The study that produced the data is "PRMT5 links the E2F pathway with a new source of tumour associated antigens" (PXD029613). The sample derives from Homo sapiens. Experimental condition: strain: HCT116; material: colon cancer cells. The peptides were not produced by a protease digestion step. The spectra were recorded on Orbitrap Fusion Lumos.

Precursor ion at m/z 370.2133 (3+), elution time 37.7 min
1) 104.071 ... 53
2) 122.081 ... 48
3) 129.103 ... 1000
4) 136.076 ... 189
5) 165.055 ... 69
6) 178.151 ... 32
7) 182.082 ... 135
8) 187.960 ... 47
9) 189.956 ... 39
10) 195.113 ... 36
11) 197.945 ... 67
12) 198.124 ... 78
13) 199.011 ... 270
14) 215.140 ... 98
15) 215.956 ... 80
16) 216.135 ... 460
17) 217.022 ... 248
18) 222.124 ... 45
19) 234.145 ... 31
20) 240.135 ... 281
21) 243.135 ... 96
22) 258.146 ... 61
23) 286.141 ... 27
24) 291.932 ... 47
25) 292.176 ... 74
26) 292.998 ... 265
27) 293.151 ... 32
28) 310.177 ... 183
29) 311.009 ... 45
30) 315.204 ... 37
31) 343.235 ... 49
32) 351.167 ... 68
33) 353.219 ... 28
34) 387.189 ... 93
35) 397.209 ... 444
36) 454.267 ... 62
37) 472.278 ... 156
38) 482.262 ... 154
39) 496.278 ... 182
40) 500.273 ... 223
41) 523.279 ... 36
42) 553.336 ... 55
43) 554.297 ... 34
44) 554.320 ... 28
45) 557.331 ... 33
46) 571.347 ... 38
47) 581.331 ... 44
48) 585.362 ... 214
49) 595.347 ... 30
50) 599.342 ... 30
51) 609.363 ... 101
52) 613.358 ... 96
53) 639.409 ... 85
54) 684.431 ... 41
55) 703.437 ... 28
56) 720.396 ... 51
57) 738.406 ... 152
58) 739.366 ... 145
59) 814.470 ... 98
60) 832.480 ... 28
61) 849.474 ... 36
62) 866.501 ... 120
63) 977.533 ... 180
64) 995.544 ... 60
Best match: LEKELVSKY
Reliability: 99%
Molecular formula: C51H85N11O16
Backbone bonds with an ion: 8 of 8
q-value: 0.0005
Protein: Nucleoporin NUP188 (NUP188, Q5SRE5)
Organism: Homo sapiens
Order taken from the database: none
Peak annotations:
136.076  immonium Y
182.082  y1
215.140  a2
243.135  b2
293.151  y2-NH3
310.177  y2
315.204  int(VSK)
343.235  a3
353.219  b3-H2O
387.189  int(EKE)
397.209  y3
472.278  a4
482.262  b4-H2O
496.278  y4
500.273  b4
585.362  a5
595.347  b5-H2O
609.363  y5
613.358  b5
720.396  y6-H2O
738.406  y6
849.474  y7-NH3
866.501  y7
977.533  y8-H2O
995.544  y8